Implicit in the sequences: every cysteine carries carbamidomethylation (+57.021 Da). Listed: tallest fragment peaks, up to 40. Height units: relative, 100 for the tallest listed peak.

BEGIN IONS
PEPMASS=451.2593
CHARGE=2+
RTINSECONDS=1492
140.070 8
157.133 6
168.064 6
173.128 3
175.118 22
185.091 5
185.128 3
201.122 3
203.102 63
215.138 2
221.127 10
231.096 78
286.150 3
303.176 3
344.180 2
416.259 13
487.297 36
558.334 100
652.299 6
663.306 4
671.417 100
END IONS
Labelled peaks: 175.118 = y1 +R, 303.176 = y2 +Q, 416.259 = y3 +L, 487.297 = y4 +A, 558.334 = y5 +A, 671.417 = y6 +I, 231.096 = b2 +TE, 344.180 = b3 +I, 286.150 = y2-17, 203.102 = a2, 157.133 = int IA-28, 185.128 = int IA
Candidate: TEIAALQR
Conf.: 99%
Lower-ranked matches: n/a
Molecular formula: C38H68N12O13
Theoretical neutral mass: 900.5029 Da
Share of listed intensity explained: 90%
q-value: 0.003
Neutral mass: 900.504 Da
Residues whose order the peaks leave open: T1-E2

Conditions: Ancient dental calculus from individuals of the western Eurasian steppe, from the Eneolithic to the Late Bronze Age, was analysed by shotgun palaeoproteomics. The aim was to detect dietary milk proteins and their animal source, and to test whether dairying began at the start of the Early Bronze Age. Each run is one individual's calculus extract. The sample: organism: Homo sapiens; material: dental calculus (ancient). Digestion protease: trypsin. The data come from Q Exactive HF.